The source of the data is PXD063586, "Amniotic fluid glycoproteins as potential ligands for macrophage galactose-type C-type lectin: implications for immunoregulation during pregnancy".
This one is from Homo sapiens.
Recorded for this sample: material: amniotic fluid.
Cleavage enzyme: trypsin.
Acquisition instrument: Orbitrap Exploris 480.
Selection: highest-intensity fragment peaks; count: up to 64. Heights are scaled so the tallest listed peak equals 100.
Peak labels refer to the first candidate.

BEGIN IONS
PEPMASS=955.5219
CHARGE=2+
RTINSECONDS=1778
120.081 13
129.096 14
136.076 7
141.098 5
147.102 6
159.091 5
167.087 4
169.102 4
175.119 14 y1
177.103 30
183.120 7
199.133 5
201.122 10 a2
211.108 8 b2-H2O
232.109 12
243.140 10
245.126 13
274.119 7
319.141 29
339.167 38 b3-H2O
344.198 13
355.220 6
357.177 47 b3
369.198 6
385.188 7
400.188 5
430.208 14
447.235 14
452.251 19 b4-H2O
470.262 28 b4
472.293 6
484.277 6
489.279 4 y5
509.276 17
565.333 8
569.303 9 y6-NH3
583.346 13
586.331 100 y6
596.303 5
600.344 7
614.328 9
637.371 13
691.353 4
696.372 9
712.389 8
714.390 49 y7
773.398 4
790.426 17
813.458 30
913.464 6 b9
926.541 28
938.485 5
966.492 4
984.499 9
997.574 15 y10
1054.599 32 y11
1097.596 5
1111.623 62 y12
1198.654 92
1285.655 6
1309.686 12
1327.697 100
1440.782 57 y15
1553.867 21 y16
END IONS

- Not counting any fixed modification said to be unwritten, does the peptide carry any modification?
  Nope.

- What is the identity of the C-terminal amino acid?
  Arginine, R.

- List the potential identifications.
  EVQLVETGGGLIQPGGSLR
Certainty: 99%
Competing matches: none

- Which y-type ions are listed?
  y1, y5, y6, y7, y10, y11, y12, y15 and y16.

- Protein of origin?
  Immunoglobulin heavy variable 3-53 (IGHV3-53, P01767), residues 20 to 38; number of other genes with the same peptide: 1.

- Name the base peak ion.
  What appears at m/z 586.331 is y6, namely the last 6 residues (PGGSLR), charge 1+.

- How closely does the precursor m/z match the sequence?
  m/z (calc) = 955.5207; error = +1.2 ppm.